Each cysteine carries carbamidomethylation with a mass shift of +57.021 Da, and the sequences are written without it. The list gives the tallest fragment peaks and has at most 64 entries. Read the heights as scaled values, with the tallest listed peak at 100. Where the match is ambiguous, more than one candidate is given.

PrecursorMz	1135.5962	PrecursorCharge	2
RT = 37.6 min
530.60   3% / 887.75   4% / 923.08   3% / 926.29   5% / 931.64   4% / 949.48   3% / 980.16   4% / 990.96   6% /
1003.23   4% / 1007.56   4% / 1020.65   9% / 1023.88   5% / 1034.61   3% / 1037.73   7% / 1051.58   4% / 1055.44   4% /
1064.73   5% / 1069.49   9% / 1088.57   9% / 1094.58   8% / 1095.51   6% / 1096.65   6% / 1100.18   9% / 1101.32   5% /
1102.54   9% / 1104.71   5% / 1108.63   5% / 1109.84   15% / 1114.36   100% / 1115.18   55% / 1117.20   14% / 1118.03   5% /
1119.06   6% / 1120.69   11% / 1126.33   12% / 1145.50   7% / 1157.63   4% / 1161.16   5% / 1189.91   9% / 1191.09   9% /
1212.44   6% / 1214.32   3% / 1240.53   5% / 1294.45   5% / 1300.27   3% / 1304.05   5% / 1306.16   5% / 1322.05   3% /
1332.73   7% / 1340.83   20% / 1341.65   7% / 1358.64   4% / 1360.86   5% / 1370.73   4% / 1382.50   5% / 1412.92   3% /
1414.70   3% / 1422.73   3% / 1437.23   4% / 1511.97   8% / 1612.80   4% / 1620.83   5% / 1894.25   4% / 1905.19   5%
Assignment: VVIFAAGTGNPFFTTDTTAALR (prob. 0.90)
PTMs: none
Molecular formula: C104H160N26O31
Calculated monoisotopic mass: 2269.1743 Da
Mass error: +1.6 ppm
Cleavages seen: 8 of 21
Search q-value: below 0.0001
Stretches of unproven order: V1-I3, F4-A5, A6-G7, G9-N10, P11-F12, T15-R22
Labelled peaks: 530.60 -> b5, 931.64 -> y9-H2O, 949.48 -> y9, 980.16 -> y19++, 1096.65 -> y10, 1157.63 -> b12-NH3, 1340.83 -> y12, 1341.65 -> y12 isotope, 1422.73 -> b14, 1511.97 -> y14, 1612.80 -> y15, 1620.83 -> b16-H2O

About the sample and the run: Organism of origin: Eubacterium limosum. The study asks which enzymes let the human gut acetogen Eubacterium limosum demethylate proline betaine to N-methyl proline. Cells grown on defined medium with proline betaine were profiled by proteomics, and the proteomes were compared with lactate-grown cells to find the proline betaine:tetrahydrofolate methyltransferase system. The protease here was trypsin. Spectra were acquired on Orbitrap Fusion. Expect fragment mass errors of up to 0.5 m/z.